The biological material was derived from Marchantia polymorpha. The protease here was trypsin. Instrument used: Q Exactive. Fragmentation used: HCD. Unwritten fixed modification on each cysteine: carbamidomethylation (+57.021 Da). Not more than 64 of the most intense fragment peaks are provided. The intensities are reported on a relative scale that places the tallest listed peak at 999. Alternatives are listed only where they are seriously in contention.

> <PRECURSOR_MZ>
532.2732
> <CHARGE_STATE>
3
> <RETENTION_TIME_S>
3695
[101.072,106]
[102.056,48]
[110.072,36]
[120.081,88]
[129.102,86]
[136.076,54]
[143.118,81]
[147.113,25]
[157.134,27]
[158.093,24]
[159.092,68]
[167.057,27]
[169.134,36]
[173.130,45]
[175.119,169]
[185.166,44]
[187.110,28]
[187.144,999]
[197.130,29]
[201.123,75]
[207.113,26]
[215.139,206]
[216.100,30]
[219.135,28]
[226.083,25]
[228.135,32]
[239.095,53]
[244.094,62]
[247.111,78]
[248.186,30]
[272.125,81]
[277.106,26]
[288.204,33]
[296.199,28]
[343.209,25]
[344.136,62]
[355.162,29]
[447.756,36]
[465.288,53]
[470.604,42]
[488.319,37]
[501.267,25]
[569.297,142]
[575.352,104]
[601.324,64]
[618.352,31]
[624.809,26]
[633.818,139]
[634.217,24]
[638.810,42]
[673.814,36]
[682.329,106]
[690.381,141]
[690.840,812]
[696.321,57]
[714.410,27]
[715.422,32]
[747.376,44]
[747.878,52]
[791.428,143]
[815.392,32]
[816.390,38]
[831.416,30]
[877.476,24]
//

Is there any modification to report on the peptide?
No, none.

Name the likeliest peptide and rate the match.
1) TLNENEYIGMVRR [99%]

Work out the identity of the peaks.
175.12 y(1)+
618.35 y(5)+
447.76 y(7)++
569.30 y(9)++
633.82 y(10)++
690.84 y(11)++
747.38 y(12)++
215.14 b(2)+
158.09 y(1)-NH3+
601.32 y(5)-NH3+
714.41 y(6)-NH3+
877.48 y(7)-NH3+
624.81 y(10)-H2O++
682.33 y(11)-NH3++
197.13 b(2)-H2O+
187.14 a(2)+
216.10 int(NE-CO)
226.08 int(NE-H2O)
228.14 int(LN)
244.09 int(NE)
102.06 immonium E
136.08 immonium Y
747.88 y(12)++ isotope

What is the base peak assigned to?
The peak at m/z 187.144 is assigned to a(2)+, which represents the first 2 residues (TL), charge 1+, minus CO.

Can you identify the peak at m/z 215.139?
m/z 215.139 is due to b(2)+, that is, the first 2 residues (TL), charge 1+.

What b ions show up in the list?
b2.